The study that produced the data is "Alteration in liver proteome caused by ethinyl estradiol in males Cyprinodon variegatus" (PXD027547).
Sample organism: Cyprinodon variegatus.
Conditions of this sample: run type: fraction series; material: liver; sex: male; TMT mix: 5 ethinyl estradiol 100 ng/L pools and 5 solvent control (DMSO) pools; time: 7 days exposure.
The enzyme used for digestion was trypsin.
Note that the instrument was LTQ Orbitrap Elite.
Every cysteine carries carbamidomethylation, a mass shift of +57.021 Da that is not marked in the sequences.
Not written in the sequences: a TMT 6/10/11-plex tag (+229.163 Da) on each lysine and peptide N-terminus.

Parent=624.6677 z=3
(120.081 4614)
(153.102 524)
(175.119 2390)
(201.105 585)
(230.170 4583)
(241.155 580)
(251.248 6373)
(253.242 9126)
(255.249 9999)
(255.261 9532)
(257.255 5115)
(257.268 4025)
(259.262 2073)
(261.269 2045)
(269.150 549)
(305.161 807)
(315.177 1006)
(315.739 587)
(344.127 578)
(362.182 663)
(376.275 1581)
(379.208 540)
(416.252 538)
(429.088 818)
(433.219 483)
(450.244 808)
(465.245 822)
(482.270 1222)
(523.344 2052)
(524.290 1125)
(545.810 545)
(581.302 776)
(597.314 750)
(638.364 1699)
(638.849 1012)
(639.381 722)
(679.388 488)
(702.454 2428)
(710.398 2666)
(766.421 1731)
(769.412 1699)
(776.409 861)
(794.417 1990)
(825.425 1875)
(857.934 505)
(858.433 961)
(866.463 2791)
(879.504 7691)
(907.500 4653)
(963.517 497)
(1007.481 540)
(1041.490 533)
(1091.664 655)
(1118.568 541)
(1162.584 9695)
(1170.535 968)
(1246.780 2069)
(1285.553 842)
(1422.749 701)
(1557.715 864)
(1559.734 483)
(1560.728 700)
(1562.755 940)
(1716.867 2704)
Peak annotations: 175.119 is y(1), 379.208 is y(3), 450.244 is y(4), 597.314 is y(5), 710.398 is y(6), 825.425 is y(7), 1041.490 is y(9), 1170.535 is y(10), 702.454 is b(2), 416.252 is b(3)^2+, 524.290 is b(5)^2+, 1422.749 is b(8), 305.161 is y(2)-NH3, 362.182 is y(3)-NH3, 433.219 is y(4)-NH3, 120.081 is imm F, 230.170 is whole tag
Proposed sequence: KDETDDLFAGFR
P(correct): 0.99
Other contenders: none close
Calculated monoisotopic mass: 1870.9831 Da
Precursor error: -1.0 ppm
Matched intensity: 20%
Bond coverage: 8 of 11
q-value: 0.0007
Taxon: Cyprinodon variegatus
Neutral mass: 1870.981 Da